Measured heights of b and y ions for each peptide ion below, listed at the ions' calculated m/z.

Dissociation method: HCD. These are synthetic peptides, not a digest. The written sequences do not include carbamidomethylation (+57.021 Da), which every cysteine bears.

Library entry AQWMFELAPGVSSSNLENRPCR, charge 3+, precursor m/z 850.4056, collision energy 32
168.078|8 "y2 2+"
175.119|100 "y1"
200.103|83 "b2"
335.150|5 "y2"
386.182|36 "b3"
432.202|15 "y3"
588.303|17 "y4"
664.291|1 "b5"
702.346|36 "y5"
738.355|18 "y13 2+"
786.881|82 "y14 2+"
822.400|68 "y15 2+"
831.389|3 "y6"
878.942|36 "y16 2+"
906.418|2 "b7"
943.463|36 "y17 2+"
944.473|32 "y7"
1016.997|77 "y18 2+"
1082.517|52 "y19 2+"
1175.557|58 "y20 2+"
1418.681|4 "y12"
1572.755|14 "y14"
1961.906|2 "b18"

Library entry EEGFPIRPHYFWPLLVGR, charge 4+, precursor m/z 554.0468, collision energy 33
166.108|1 "y3 2+"
175.119|13 "y1"
222.650|2 "y4 2+"
232.140|17 "y2"
259.092|3 "b2"
316.114|4 "b3"
327.719|13 "y6 2+"
331.209|48 "y3"
420.758|1 "y7 2+"
444.293|100 "y4"
463.182|1 "b4"
532.270|6 "b9 2+"
557.377|30 "y5"
613.801|8 "b10 2+"
654.430|63 "y6"
687.336|9 "b11 2+"
780.375|4 "b12 2+"
827.472|1 "y13 2+"
828.902|2 "b13 2+"
829.420|5 "b7"
840.509|5 "y7"
875.999|6 "y14 2+"
987.577|3 "y8"
1063.532|5 "b9"
1150.641|1 "y9"
1226.595|2 "b10"
1373.664|2 "b11"

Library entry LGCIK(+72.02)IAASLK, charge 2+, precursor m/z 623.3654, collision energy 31
147.113|80 "y1"
171.113|17 "b2"
260.197|13 "y2"
331.143|12 "b3"
347.229|22 "y3"
401.755|4 "y7 2+"
418.266|29 "y4"
444.228|9 "b4"
458.297|5 "y8 2+"
489.303|52 "y5"
566.823|23 "y10 2+"
602.387|44 "y6"
644.344|8 "b5"
757.428|1 "b6"
802.503|100 "y7"
915.587|37 "y8"
986.534|3 "b9"
1132.639|17 "y10"

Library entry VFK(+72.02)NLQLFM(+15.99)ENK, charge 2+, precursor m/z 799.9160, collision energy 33
147.113|33 "y1"
247.144|38 "b2"
261.156|62 "y2"
390.198|24 "y3"
447.260|98 "b3"
537.234|83 "y4"
561.303|20 "b4"
674.387|22 "b5"
684.302|87 "y5"
797.386|92 "y6"
802.446|5 "b6"
915.530|4 "b7"
925.445|67 "y7"
1038.529|57 "y8"
1152.572|100 "y9"
1352.688|34 "y10"

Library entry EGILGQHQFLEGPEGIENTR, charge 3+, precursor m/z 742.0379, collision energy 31
175.119|100 "y1"
187.071|9 "b2"
276.167|2 "y2"
300.155|19 "b3"
390.210|4 "y3"
413.239|1 "b4"
458.230|25 "y8 2+"
486.741|21 "y9 2+"
505.756|5 "b9 2+"
519.252|28 "y4"
626.820|2 "b11 2+"
632.336|9 "y5"
689.358|46 "y6"
735.378|4 "b7"
768.378|1 "b14 2+"
813.897|11 "y14 2+"
818.400|19 "y7"
863.437|6 "b8"
906.437|2 "y16 2+"
915.453|21 "y8"
962.979|1 "y17 2+"
972.474|41 "y9"
1010.505|7 "b9"
1019.521|1 "y18 2+"
1101.517|14 "y10"
1123.589|2 "b10"
1214.601|2 "y11"
1252.632|3 "b11"
1309.654|1 "b12"
1361.670|6 "y12"